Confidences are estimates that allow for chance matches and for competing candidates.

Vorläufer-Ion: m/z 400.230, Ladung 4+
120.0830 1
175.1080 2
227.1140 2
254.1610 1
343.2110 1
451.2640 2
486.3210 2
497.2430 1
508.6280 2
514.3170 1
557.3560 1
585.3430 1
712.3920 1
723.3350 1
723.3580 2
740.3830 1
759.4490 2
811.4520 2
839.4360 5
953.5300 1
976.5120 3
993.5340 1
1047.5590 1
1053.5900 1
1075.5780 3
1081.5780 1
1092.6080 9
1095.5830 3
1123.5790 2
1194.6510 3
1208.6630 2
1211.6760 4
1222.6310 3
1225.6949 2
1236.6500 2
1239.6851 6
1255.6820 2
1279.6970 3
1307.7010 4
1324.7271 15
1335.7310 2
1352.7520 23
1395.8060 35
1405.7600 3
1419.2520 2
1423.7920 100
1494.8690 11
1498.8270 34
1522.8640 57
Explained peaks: y2 (175.1080), y7 (759.4490), y12 (1255.6820), y14 (1498.8270), b3 (343.2110), b8 (839.4360), b10 (1092.6080), b11 (1239.6851), b12 (1352.7520), b13 (1423.7920), b13(2+) (712.3920), b14 (1522.8640), b10-NH3 (1075.5780), b11-NH3 (1222.6310), b12-NH3 (1335.7310), b13-H2O (1405.7600), a8 (811.4520), a11 (1211.6760), a13 (1395.8060), a14 (1494.8690), internal RP (254.1610), internal PRFI (514.3170), imm F (120.0830)
Interpretation: VSRPGRGEPRFIAVG [99%]
PTMs: none
Elemental formula: C70H116N24O19
Monoisotopic mass: 1596.8849 Da
Share of listed intensity explained: 83%
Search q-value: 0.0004
Observed mass: 1596.891 Da
Order not shown by the fragments: S2-R3, P4-E8, P9-R10

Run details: The sample under study is from Homo sapiens. HLA-DQ affinity purification with SPVL3 antibody from cell pellets, acid elution, offline C18 RP-HPLC fractionation at pH 2 (2-min fractions), with iRT peptides added; nanoLC C18 gradient, TripleTOF 5600, positive mode IDA with CID. The sample: run type: fraction series; strain: IHW09090; material: HLA-homozygous B lymphoblastoid cells; medium: RPMI with 15% fetal bovine serum and sodium pyruvate; extract: HLA-DQ-bound peptides (SPVL3 antibody affinity eluate); fraction: RP-HPLC fraction 20. Take into account that no protease digestion was applied to these peptides. The spectra were recorded on TripleTOF 5600.